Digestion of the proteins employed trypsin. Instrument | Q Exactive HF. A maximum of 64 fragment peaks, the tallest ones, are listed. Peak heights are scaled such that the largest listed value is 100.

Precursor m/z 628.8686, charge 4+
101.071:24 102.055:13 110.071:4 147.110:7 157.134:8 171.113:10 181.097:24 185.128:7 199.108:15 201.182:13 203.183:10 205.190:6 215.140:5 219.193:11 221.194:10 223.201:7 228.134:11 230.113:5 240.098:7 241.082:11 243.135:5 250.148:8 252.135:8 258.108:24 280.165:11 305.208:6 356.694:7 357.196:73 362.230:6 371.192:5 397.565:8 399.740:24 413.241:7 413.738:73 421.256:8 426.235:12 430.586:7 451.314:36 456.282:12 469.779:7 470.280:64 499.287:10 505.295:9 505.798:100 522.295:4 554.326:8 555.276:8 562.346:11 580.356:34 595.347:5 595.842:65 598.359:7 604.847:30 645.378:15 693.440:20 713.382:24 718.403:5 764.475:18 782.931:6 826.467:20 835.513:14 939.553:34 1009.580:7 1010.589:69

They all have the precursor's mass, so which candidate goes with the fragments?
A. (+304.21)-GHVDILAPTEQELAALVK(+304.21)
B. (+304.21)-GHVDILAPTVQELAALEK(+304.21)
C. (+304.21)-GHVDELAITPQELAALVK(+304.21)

(+304.21)-GHVDILAPTVQELAALEK(+304.21), listed as B. Count of matched b and y ions: 15 for A, 21 for B and 7 for C.

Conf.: 0.99
Marked peaks: 101.071 = Imm-Q | 102.055 = Imm-E | 110.071 = Imm-H | 157.134 = LA-CO internal | 171.113 = PT-CO internal | 181.097 = PT-H2O internal | 185.128 = LA internal | 199.108 = PT internal | 228.134 = VQ internal | 230.113 = QE-CO internal | 240.098 = QE-H2O internal | 250.148 = b2++ | 258.108 = QE internal | 357.196 = b4++ | 362.230 = b1 | 371.192 = QEL internal | 413.738 = b5++ | 426.235 = PTVQ internal | 451.314 = y1 | 470.280 = b6++ | 499.287 = b2 | 505.798 = b7++ | 554.326 = b8++ | 555.276 = PTVQE internal | 562.346 = y2-H2O | 580.356 = y2 | 595.842 = b9-H2O++ | 598.359 = b3 | 604.847 = b9++ | 645.378 = b10-H2O++ | 693.440 = y3 | 713.382 = b4 | 718.403 = b11++ | 764.475 = y4 | 782.931 = b12++ | 826.467 = b5 | 835.513 = y5 | 939.553 = b6 | 1010.589 = b7